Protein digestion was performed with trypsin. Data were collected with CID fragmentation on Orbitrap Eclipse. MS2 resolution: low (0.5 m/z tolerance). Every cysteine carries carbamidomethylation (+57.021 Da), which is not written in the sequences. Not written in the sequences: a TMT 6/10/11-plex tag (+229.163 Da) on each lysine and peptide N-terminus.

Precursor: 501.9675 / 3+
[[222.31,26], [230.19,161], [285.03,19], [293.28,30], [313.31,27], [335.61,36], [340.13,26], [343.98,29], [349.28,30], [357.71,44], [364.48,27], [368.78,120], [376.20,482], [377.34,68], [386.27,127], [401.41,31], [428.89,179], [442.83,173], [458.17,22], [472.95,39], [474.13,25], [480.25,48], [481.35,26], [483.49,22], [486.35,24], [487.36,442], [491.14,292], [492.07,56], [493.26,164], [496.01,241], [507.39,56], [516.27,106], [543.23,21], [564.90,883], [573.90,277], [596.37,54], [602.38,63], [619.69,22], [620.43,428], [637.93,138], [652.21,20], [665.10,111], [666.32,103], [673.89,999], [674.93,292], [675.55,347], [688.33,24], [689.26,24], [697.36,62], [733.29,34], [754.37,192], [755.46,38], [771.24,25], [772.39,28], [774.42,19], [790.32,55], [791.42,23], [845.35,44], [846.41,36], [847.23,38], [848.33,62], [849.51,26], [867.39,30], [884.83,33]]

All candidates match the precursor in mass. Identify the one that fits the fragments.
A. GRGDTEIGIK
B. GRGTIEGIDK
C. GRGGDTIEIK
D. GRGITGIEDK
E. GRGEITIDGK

D, peptide GRGITGIEDK.

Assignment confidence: 99%
What each peak is: b5++ 357.71 | y1 376.20 | y1 iso1 377.34 | b6++ 386.27 | b7++ 442.83 | y2 491.14 | y2 iso1 492.07 | precursor-H2O+++ 496.01 | b8++ 507.39 | b9++ 564.90 | y3 620.43 | y4 733.29 | b6-NH3 754.37 | b6-NH3 iso1 755.46 | b6 771.24 | y5 790.32 | y5 iso1 791.42